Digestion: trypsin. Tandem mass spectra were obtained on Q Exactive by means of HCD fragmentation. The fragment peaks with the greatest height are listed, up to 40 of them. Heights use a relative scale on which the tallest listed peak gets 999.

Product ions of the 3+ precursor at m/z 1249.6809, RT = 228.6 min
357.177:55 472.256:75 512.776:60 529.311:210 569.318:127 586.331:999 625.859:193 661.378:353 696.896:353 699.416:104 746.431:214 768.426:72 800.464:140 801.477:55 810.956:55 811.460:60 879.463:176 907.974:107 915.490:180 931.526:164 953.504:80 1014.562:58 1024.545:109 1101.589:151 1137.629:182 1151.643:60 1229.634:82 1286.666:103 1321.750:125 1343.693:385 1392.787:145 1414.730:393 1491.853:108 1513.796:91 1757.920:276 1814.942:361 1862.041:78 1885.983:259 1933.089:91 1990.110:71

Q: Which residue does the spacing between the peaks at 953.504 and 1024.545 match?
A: Observed difference: 71.041. Matching residue: alanine (A). Residue mass: 71.037.

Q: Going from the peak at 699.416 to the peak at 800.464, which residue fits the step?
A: With a residue mass of 101.048, threonine (T) matches the gap of 101.048.

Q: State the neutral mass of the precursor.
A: That works out to 3746.021 Da: (m/z − 1.00728) × 3.

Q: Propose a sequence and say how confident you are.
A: VPTLSAAQGQALIAAVEQIAGPFVAGGQSVDTIGPSLGR (very strong)

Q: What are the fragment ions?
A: {"357.177": "VEQ internal", "472.256": "PFVAG internal", "529.311": "y5", "586.331": "y6", "699.416": "y7", "768.426": "b8", "800.464": "y8", "879.463": "y18(2+)", "907.974": "y19(2+)", "915.490": "y9", "953.504": "b10", "1014.562": "y10", "1024.545": "b11", "1101.589": "y11", "1137.629": "b12", "1286.666": "y13", "1321.750": "b14", "1343.693": "y14", "1392.787": "b15", "1414.730": "y15", "1491.853": "b16", "1513.796": "y16", "1757.920": "y18", "1814.942": "y19", "1862.041": "b19", "1885.983": "y20", "1933.089": "b20", "1990.110": "b21"}

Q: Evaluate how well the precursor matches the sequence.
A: +5.5 ppm, based on a calculated m/z of 1249.6740.

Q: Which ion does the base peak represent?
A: m/z 586.331 is labelled y6, which refers to the last 6 residues (GPSLGR), charge 1+.

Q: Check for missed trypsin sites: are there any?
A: Count: 0.

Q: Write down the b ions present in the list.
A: b8, b10, b11, b12, b14, b15, b16, b19, b20 and b21.